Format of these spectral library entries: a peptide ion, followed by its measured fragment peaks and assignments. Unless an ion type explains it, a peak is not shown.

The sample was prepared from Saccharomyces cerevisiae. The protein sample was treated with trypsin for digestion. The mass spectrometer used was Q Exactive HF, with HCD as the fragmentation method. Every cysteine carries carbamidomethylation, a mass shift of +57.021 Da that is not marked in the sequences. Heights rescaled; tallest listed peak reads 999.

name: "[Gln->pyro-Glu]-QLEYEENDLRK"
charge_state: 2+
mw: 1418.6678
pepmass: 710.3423
moz: [1195.548, 1066.518, 1049.490, 903.450, 885.435, 774.411, 646.315, 645.367, 628.338, 533.760, 531.324, 443.223, 416.297, 354.166, 326.171, 303.213, 293.112, 275.102, 265.118, 225.123, 197.128, 147.113, 136.075, 130.086, 129.102, 102.055]
rel: [41, 197, 41, 406, 107, 421, 43, 200, 75, 46, 75, 36, 433, 250, 65, 75, 228, 52, 200, 239, 352, 62, 999, 50, 85, 342]
ion: ["y9", "y8", "y8-NH3", "y7", "y7-H2O", "y6", "y10-NH3^2+", "y5", "y5-NH3", "y8^2+", "y4", "y7-H2O^2+", "y3", "b3", "a3", "y2", "internal EY", "internal EY-H2O", "internal EY-CO", "b2", "a2", "y1", "Imm-Y", "y1-NH3", "y1-H2O", "Imm-E"]
Match probability: 99%

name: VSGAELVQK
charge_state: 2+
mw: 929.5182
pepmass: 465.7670
moz: [831.451, 744.433, 616.364, 487.324, 374.240, 371.194, 345.141, 275.172, 258.145, 258.109, 257.161, 244.130, 226.119, 187.108, 169.097, 159.113, 147.113, 130.087, 129.103, 102.055, 101.072, 86.097, 84.081, 84.045, 72.081]
rel: [82, 44, 48, 41, 102, 63, 46, 105, 114, 66, 79, 62, 60, 86, 52, 184, 94, 73, 591, 223, 67, 456, 392, 164, 999]
ion: ["y8", "y7", "y5", "y4", "y3", "internal GAEL", "internal SGAE", "y2", "y2-NH3", "internal GAE", "y2-H2O", "b3", "b3-H2O", "b2", "b2-H2O", "a2", "y1", "y1-NH3", "y1-H2O", "Imm-E", "Imm-Q", "Imm-L/I", "Imm-K-NH3", "Imm-E-H2O", "Imm-V"]
Match probability: 99%